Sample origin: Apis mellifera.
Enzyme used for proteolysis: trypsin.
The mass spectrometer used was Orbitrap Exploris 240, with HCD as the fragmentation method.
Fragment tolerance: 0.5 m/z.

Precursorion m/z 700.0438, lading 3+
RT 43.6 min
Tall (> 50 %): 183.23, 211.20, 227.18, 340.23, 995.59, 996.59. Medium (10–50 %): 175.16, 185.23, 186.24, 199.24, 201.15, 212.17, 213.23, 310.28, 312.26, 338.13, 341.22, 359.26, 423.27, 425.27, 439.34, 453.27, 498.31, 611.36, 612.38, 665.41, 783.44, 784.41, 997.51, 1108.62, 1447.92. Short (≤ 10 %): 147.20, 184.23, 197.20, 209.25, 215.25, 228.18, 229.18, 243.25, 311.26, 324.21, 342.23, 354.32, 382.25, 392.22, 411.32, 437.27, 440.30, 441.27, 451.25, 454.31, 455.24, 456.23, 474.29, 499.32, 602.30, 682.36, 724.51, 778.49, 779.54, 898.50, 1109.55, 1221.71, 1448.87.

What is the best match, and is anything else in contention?
- IVPIVEPEILPDGDHDLAR: very high, 99%

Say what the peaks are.
175.16	y1
185.23	a2
213.23	b2
229.18	y2-NH3
310.28	b3
359.26	y3
392.22	y7^2
423.27	b4
439.34	b8^2
451.25	y12^3
456.23	y4-H2O
474.29	y4
498.31	y9^2
611.36	y5
612.38	y5 iso1
724.51	y13^2
783.44	y7
784.41	y7 iso1
898.50	y8
995.59	y9
996.59	y9 iso1
1108.62	y10
1109.55	y10 iso1
1221.71	y11
1447.92	y13
1448.87	y13 iso1

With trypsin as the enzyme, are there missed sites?
No site was missed.